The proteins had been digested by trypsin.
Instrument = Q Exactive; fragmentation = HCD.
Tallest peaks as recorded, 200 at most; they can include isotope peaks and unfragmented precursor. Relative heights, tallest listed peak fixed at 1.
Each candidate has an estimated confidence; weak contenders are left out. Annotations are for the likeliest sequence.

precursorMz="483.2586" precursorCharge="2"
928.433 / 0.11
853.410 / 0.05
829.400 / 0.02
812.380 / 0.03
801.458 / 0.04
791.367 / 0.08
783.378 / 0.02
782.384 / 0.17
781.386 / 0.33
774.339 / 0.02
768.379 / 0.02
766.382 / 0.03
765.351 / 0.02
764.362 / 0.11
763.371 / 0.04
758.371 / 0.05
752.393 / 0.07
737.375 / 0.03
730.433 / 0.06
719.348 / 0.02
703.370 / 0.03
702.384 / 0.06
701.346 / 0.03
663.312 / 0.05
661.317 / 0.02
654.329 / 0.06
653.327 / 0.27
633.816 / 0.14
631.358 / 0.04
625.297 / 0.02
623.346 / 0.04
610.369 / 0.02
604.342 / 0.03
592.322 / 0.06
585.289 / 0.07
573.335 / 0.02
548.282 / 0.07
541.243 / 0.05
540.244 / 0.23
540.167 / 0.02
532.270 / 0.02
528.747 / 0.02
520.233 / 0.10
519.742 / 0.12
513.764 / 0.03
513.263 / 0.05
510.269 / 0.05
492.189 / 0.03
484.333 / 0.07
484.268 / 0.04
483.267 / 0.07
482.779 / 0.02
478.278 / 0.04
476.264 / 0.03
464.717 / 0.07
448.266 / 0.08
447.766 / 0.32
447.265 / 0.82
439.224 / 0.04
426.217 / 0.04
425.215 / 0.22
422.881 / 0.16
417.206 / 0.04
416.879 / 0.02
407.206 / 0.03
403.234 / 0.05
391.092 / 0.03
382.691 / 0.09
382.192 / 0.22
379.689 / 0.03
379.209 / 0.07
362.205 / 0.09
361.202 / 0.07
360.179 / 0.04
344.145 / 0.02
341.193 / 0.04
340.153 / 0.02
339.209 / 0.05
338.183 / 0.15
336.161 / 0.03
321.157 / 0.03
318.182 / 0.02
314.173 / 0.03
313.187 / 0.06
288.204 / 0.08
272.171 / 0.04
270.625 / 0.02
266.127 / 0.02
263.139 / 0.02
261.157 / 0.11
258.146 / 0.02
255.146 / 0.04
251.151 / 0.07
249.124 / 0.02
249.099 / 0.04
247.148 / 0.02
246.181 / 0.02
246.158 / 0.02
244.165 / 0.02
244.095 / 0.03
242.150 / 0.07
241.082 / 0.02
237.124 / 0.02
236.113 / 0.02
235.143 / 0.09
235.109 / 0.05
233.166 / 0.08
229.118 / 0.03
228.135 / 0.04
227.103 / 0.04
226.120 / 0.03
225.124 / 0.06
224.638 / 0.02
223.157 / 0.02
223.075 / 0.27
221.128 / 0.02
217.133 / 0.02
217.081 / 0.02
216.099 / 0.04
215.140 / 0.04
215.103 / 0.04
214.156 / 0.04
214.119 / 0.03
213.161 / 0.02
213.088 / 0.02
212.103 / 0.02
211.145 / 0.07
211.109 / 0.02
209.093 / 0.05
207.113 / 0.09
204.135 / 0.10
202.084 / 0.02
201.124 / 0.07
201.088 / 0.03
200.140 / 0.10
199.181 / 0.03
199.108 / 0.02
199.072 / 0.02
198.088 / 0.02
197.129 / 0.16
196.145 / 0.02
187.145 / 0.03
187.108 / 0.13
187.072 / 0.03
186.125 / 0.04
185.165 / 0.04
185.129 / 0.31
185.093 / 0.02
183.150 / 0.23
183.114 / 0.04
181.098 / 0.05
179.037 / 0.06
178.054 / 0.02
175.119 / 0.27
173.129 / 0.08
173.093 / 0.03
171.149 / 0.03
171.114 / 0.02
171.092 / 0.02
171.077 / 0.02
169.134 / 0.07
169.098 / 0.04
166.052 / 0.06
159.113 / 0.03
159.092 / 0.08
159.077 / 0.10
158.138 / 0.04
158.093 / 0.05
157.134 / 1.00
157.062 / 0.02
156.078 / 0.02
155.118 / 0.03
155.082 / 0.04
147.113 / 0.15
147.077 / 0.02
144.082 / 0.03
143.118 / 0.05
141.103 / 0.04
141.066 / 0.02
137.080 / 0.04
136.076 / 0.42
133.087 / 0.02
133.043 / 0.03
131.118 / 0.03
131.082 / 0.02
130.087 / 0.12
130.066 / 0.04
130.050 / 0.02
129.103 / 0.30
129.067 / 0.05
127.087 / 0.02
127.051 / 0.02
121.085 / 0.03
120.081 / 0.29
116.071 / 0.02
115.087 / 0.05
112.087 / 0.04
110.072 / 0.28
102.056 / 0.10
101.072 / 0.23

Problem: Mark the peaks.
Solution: imm(Q) = 101.072, imm(R-NH3) = 112.087, imm(Y) = 136.076, imm(Y) 13C = 137.080, a2 = 157.134, y1-NH3 = 158.093, a2 13C = 158.138, y1 = 175.119, b2 = 185.129, y4++ = 270.625, b3 = 313.187, y2-NH3 = 321.157, y2 = 338.183, y6-H2O++ = 382.192, y6-H2O++ 13C = 382.691, y3-H2O = 407.206, y3 = 425.215, y3 13C = 426.217, y7-NH3++ = 439.224, y4 = 540.244, y4 13C = 541.243, y5 = 653.327, y5 13C = 654.329, y6-H2O = 763.371, y6-NH3 = 764.362, y6 = 781.386, y6 13C = 782.384

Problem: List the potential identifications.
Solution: AIQLDSYR
Conf.: 99%